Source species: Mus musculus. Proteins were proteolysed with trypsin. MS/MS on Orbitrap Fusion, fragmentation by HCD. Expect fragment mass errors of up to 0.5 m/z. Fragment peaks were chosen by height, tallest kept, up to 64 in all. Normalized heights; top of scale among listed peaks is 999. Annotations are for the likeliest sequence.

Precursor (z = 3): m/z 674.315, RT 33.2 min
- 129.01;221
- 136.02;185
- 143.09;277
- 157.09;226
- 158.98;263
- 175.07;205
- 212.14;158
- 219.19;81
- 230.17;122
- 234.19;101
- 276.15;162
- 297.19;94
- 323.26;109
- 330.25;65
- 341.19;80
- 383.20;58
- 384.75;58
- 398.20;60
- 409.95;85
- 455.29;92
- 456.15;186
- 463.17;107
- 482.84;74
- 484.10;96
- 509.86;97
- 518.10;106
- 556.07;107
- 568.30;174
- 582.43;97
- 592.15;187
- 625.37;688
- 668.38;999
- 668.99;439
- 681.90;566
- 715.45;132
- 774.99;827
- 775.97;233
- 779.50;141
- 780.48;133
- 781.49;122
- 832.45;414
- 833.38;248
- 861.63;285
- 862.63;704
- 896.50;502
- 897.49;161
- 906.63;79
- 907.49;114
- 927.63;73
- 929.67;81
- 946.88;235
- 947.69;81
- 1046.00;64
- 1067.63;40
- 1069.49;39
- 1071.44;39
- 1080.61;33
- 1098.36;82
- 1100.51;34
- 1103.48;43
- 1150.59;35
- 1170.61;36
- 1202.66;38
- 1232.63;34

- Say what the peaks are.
  y1-H2O+ = 157.09, immonium W = 158.98, y1+ = 175.07, b2-H2O+ = 212.14, b2+ = 230.17, y2+ = 276.15, b3-NH3+ = 341.19, y6++ = 409.95, b4-H2O+ or y11+++ = 455.29, b4-NH3+ = 456.15, y9++ = 568.30, y10++ = 625.37, precursor-H2O+++ = 668.38, y11++ = 681.90, y12++ = 774.99, y13++ = 832.45, y14++ = 896.50, y15++ = 946.88, y10-NH3+ = 1232.63

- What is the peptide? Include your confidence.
  QTQDWINSTERQEETR (prob. 99%)

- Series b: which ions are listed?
  b2.

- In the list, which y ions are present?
  y1, y2, y6, y9, y10, y11, y12, y13, y14 and y15.

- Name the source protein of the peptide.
  Roundabout homolog 2 (Robo2, Q7TPD3), residues 1380 to 1395.

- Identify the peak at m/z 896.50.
  m/z 896.50 = y14++; the last 14 residues (QDWINSTERQEETR), charge 2+.